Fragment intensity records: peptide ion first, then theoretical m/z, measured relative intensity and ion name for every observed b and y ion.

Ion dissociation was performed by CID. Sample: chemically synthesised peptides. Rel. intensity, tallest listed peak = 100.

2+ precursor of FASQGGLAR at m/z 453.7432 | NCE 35
175.119	5	y1
219.113	42	b2
237.145	1	y5^2+
246.156	7	y2
301.174	1	y6^2+
306.145	11	b3
344.690	37	y7^2+
359.240	3	y3
380.209	2	y8^2+
416.262	23	y4
434.203	12	b4
473.283	60	y5
491.225	4	b5
548.246	1	b6
601.342	20	y6
661.330	2	b7
688.374	100	y7
732.367	3	b8
759.411	8	y8

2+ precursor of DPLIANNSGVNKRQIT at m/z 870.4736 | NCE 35
326.171	4	b3
361.208	1	y3
439.255	3	b4
458.272	1	y8^2+
510.292	3	b5
517.309	3	y4
612.323	1	b12^2+
615.831	1	y11^2+
624.335	1	b6
645.404	1	y5
651.350	3	y12^2+
690.373	1	b13^2+
707.892	4	y13^2+
738.378	2	b7
754.402	3	b14^2+
759.447	4	y6
764.434	4	y14^2+
810.944	16	b15^2+
812.960	100	y15^2+
825.410	2	b8
858.516	1	y7
882.432	1	b9
915.537	3	y8
981.500	2	b10
1002.569	3	y9
1095.543	1	b11
1116.612	3	y10
1223.638	1	b12
1230.655	5	y11
1301.692	8	y12
1379.739	1	b13
1414.776	2	y13
1507.798	1	b14
1527.860	1	y14

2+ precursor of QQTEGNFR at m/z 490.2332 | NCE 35
175.119	37	y1
247.130	3	y4^2+
257.124	20	b2
322.187	100	y2
358.172	7	b3
362.175	64	y6^2+
426.204	22	y7^2+
436.230	52	y3
487.215	1	b4
493.252	5	y4
544.236	4	b5
622.294	62	y5
658.279	1	b6
723.342	89	y6
805.348	5	b7
851.401	32	y7

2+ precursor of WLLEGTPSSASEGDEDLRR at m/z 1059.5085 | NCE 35
331.220	1	y2
413.255	3	b3
444.304	30	y3
538.752	2	y9^2+
542.297	6	b4
559.331	12	y4
574.271	2	y10^2+
599.319	6	b5
617.787	5	y11^2+
661.303	1	y12^2+
688.374	34	y5
700.366	6	b6
709.829	13	y13^2+
760.353	7	y14^2+
788.864	100	y15^2+
797.419	5	b7
803.401	1	y6
853.385	11	y16^2+
860.422	21	y7
884.451	6	b8
909.927	22	y17^2+
966.469	14	y18^2+
971.483	5	b9
972.453	6	b18^2+
989.465	4	y8
1042.520	37	b10
1076.497	3	y9
1129.552	9	b11
1147.534	4	y10
1234.566	9	y11
1258.595	5	b12
1315.616	1	b13
1321.598	3	y12
1418.651	12	y13
1430.643	24	b14
1519.698	1	y14
1559.686	11	b15
1576.720	4	y15
1674.713	18	b16
1705.762	2	y16
1787.797	1	b17
1943.898	20	b18

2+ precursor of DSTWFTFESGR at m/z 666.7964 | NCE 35
203.066	1	b2
232.140	5	y2
298.145	1	y5^2+
304.114	4	b3
319.172	16	y3
422.203	1	y7^2+
448.215	21	y4
490.193	15	b4
515.243	7	y8^2+
565.767	25	y9^2+
595.283	31	y5
609.283	4	y10^2+
637.262	26	b5
696.331	60	y6
738.309	14	b6
843.400	100	y7
885.378	7	b7
1014.420	11	b8
1029.479	28	y8
1101.452	9	b9
1130.526	3	y9
1158.474	1	b10

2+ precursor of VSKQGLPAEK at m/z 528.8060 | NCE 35
187.108	3	b2
250.645	1	b5^2+
276.155	4	y2
279.168	1	y5^2+
315.203	13	b3
347.193	4	y3
371.708	2	y7^2+
435.756	100	y8^2+
443.261	37	b4
444.245	91	y4
455.753	2	b9^2+
479.272	82	y9^2+
500.283	6	b5
557.329	9	y5
613.367	40	b6
614.351	95	y6
710.420	3	b7
742.409	77	y7
781.457	6	b8
870.504	13	y8
910.499	18	b9
957.536	4	y9

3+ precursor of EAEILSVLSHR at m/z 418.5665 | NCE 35
156.593	2	y2^2+
175.119	7	y1
200.109	3	y3^2+
201.087	23	b2
256.651	14	y4^2+
306.185	5	y5^2+
312.178	7	y2
330.130	2	b3
349.701	14	y6^2+
399.210	37	y3
406.243	22	y7^2+
443.214	4	b4
462.785	100	y8^2+
512.294	30	y4
527.306	60	y9^2+
540.290	1	b10^2+
556.298	3	b5
562.825	28	y10^2+
611.362	5	y5
643.330	7	b6
698.394	7	y6
742.398	5	b7
811.478	1	y7
855.482	1	b8
924.562	1	y8
942.514	1	b9

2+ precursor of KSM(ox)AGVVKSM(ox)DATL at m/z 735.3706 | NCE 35
216.134	2	b2
233.150	4	y2
304.187	1	y3
345.186	4	b7^2+
363.170	7	b3
391.192	1	y7^2+
409.234	2	b8^2+
419.214	1	y4
434.207	11	b4
452.750	1	b9^2+
490.260	2	y9^2+
491.228	6	b5
518.771	1	y10^2+
526.267	34	b10^2+
554.289	3	y11^2+
566.249	6	y5
583.781	79	b11^2+
590.297	50	b6
619.299	46	b12^2+
627.807	4	y12^2+
653.281	20	y6
669.823	75	b13^2+
671.323	100	y13^2+
689.365	89	b7
781.376	50	y7
817.460	48	b8
880.444	54	y8
904.492	5	b9
979.513	9	y9
1036.534	22	y10
1051.527	4	b10
1107.571	16	y11
1166.554	6	b11
1237.592	4	b12
1254.607	8	y12
1338.639	1	b13
1341.639	26	y13

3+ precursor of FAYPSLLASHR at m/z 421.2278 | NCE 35
175.119	1	y1
200.109	1	y3^2+
219.113	19	b2
235.627	1	y4^2+
292.169	4	y5^2+
312.178	1	y2
348.711	6	y6^2+
382.176	6	b3
392.227	2	y7^2+
399.210	7	y3
440.754	32	y8^2+
470.247	10	y4
479.229	1	b4
522.285	100	y9^2+
544.282	1	b10^2+
557.804	35	y10^2+
566.261	1	b5
583.331	3	y5
679.345	6	b6
696.415	1	y6
783.447	1	y7
792.429	1	b7
863.466	1	b8
880.500	1	y8
1043.563	1	y9

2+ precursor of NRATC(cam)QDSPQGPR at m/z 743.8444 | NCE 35
271.151	1	b2
272.172	1	y2
321.172	1	y6^2+
329.193	2	y3
342.188	1	b3
366.166	1	b6^2+
443.236	1	b4
457.252	1	y4
467.196	1	b8^2+
522.730	1	y9^2+
554.305	7	y5
573.254	1	y10^2+
603.267	1	b5
608.262	1	b11^2+
641.337	100	y6
656.789	1	b12^2+
686.823	2	y12^2+
731.325	2	b6
756.363	3	y7
846.352	99	b7
884.422	2	y8
933.384	7	b8
1030.437	1	b9
1044.453	3	y9
1145.500	4	y10
1158.496	5	b10
1215.517	3	b11
1216.537	7	y11
1312.570	1	b12
1372.639	1	y12

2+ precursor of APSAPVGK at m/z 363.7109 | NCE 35
147.113	1	y1
169.097	21	b2
200.631	1	y4^2+
204.134	1	y2
236.150	1	y5^2+
256.129	2	b3
279.666	2	y6^2+
303.203	1	y3
327.166	4	b4
328.192	100	y7^2+
400.255	10	y4
424.219	1	b5
471.293	3	y5
523.287	2	b6
558.325	55	y6
580.309	1	b7
655.377	3	y7

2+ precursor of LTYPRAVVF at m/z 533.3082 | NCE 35
166.086	28	y1
215.139	20	b2
265.155	31	y2
296.184	1	y5^2+
316.182	1	b5^2+
344.711	1	y6^2+
364.223	2	y3
378.202	4	b3
401.235	10	b7^2+
426.242	55	y7^2+
435.260	1	y4
450.769	64	b8^2+
475.255	1	b4
476.766	5	y8^2+
591.361	3	y5
631.356	1	b5
688.414	71	y6
702.393	4	b6
801.462	67	b7
851.477	73	y7
900.530	100	b8
952.525	3	y8

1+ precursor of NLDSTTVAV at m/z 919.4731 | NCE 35
343.161	4	b3
389.239	2	y4
430.193	1	b4
490.287	1	y5
531.241	3	b5
577.319	2	y6
632.289	11	b6
692.346	1	y7
731.357	100	b7
802.394	52	b8
805.430	1	y8